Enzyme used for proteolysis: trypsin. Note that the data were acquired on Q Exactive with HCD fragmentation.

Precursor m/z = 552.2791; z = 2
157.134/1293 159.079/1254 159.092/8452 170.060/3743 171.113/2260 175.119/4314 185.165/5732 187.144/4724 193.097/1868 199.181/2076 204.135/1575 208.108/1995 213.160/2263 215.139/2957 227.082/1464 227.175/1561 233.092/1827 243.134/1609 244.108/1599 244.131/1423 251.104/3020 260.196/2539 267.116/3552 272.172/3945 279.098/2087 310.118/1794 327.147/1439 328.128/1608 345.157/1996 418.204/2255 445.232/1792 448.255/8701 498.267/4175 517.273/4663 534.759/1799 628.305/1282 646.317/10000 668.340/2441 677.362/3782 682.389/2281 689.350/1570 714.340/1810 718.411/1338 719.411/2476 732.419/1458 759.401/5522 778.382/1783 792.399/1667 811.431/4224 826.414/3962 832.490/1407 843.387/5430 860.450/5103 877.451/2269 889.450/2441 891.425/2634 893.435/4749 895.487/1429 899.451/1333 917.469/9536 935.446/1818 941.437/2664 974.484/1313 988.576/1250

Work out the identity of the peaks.
646.317  y5
917.469  y8
159.092  immonium W
759.401  y6
860.450  y7
517.273  y4
175.119  y1
668.340  b6-H2O
418.204  y3
345.157  b3
244.108  b2
327.147  b3-H2O
899.451  y8-H2O
628.305  y5-H2O

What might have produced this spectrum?
WGTIEVNER [99%]